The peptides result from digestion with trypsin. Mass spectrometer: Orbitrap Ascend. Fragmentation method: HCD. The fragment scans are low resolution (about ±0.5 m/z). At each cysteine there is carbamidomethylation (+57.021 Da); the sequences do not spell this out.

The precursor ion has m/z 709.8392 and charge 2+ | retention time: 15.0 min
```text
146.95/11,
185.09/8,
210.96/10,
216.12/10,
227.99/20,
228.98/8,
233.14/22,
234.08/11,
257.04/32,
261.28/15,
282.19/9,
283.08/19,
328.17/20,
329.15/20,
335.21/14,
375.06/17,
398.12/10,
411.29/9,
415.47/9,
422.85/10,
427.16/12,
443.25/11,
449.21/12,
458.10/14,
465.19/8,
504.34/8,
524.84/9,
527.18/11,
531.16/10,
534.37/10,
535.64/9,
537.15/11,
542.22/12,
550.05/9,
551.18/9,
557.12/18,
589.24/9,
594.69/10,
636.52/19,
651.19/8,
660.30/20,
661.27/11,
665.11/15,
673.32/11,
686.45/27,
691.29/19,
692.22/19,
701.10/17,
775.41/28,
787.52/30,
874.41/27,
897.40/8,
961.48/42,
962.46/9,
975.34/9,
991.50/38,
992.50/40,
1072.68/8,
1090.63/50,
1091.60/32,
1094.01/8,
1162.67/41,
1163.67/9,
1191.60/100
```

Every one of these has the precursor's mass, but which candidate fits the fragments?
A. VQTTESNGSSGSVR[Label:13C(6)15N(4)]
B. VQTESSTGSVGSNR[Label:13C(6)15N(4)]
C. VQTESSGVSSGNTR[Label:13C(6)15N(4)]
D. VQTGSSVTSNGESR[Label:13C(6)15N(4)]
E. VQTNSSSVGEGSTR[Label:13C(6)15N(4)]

Option B: VQTESSTGSVGSNR[Label:13C(6)15N(4)]. Match counts for b and y ions: 7 for A, 13 for B, 11 for C, 8 for D and 7 for E.

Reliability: confident, 99%
Ions assigned: 1191.60 is y12 | 1090.63 is y11 | 961.48 is y10 | 1091.60 is y11 isotope | 787.52 is y8 | 686.45 is y7 | 874.41 is y9 | 660.30 is y13++ | 227.99 is b2 | 701.10 is p-H2O++ | 458.10 is b4 | 542.22 is y5 | 443.25 is y4 | 527.18 is b5-H2O | 962.46 is y10 isotope | 282.19 is y2-NH3 | 185.09 is y1